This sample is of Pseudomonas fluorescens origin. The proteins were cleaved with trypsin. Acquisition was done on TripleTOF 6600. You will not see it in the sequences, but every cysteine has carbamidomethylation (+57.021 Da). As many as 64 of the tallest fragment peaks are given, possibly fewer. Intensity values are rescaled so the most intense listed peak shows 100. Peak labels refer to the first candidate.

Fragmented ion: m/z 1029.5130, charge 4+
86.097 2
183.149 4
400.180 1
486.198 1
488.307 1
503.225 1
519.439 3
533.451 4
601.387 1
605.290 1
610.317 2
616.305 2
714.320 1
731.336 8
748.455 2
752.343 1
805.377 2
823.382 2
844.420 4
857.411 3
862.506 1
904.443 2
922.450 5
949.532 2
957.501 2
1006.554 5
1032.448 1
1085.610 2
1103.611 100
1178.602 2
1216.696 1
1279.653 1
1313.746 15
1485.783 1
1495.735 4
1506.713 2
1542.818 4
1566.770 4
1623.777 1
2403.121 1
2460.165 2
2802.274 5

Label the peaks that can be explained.
488.307 -> y4, 601.387 -> y5, 748.455 -> y6, 862.506 -> y7, 949.532 -> y8, 1006.554 -> y9, 1103.611 -> y10, 1216.696 -> y11, 1313.746 -> y12, 1485.783 -> y14, 1542.818 -> y15, 752.343 -> b7, 823.382 -> b8, 922.450 -> b9, 1178.602 -> b11, 1279.653 -> b12, 1495.735 -> b14, 1566.770 -> b15, 1623.777 -> b16, 2403.121 -> b23, 2460.165 -> b24, 2802.274 -> b28, 1506.713 -> b30++, 1085.610 -> y10-H2O, 605.290 -> b6-H2O, 805.377 -> b8-H2O, 904.443 -> b9-H2O, 503.225 -> PGSNF internal, 616.305 -> PGSNFI internal, 86.097 -> Imm-L/I

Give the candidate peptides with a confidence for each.
* SGTLTYEAVKQTTDAGFGQSTCVGIGGDPIPGSNFIDILK	near certain, 99%

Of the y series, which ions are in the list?
y4, y5, y6, y7, y8, y9, y10, y11, y12, y14 and y15.